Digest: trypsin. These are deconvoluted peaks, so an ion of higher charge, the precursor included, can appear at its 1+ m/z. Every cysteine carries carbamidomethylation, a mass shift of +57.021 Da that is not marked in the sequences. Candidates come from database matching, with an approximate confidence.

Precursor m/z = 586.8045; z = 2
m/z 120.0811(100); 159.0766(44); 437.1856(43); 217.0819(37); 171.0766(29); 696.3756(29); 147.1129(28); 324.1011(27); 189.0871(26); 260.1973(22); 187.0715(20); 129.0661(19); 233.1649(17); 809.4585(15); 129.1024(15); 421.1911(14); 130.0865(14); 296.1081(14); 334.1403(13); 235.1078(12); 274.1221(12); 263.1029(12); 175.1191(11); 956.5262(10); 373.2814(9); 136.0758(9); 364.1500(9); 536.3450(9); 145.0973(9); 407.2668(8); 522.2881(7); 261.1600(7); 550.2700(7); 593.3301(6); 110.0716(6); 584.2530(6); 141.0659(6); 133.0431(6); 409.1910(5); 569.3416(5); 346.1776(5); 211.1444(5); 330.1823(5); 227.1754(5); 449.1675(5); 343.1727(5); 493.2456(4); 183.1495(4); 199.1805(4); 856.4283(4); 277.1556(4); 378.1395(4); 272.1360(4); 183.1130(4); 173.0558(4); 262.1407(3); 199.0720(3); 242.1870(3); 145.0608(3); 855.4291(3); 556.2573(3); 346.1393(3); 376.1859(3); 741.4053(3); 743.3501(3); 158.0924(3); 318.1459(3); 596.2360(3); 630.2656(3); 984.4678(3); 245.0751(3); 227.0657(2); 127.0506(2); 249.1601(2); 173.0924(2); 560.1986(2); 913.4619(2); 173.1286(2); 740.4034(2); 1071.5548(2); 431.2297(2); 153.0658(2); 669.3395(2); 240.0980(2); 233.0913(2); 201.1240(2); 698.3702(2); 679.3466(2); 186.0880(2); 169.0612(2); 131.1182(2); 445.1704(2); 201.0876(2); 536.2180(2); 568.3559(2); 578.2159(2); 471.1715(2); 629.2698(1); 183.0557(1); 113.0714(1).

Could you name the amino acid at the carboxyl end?
Lysine, K.

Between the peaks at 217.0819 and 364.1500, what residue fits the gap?
The gap amounts to 147.0681; the matching residue is phenylalanine (F) at residue mass 147.0684.

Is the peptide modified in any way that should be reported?
No, nothing to report.

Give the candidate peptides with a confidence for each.
TDFICYILK
P(correct): 0.99
Alternative assignments: none close

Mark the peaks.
{"120.0811": "Imm-F", "129.1024": "y1-H2O", "130.0865": "y1-NH3", "133.0431": "Imm-C(cam)", "136.0758": "Imm-Y", "147.1129": "y1", "189.0871": "a2", "199.0720": "b2-H2O", "217.0819": "b2", "242.1870": "y2-H2O", "260.1973": "y2", "346.1393": "b3-H2O", "364.1500": "b3", "373.2814": "y3", "376.1859": "int. DFI", "421.1911": "int. FIC", "437.1856": "int. ICY", "536.2180": "int. DFIC", "536.3450": "y4", "550.2700": "int. ICYI", "584.2530": "int. FICY", "679.3466": "y5-NH3", "696.3756": "y5", "809.4585": "y6", "956.5262": "y7", "1071.5548": "y8"}

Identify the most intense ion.
Peak at m/z 120.0811, assigned Imm-F: the immonium ion of phenylalanine.

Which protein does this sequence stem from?
Nucleolar protein 11 (LOC118272354, A0A9R0EMV1, Spodoptera frugiperda), residues 160 to 168.

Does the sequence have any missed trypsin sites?
None.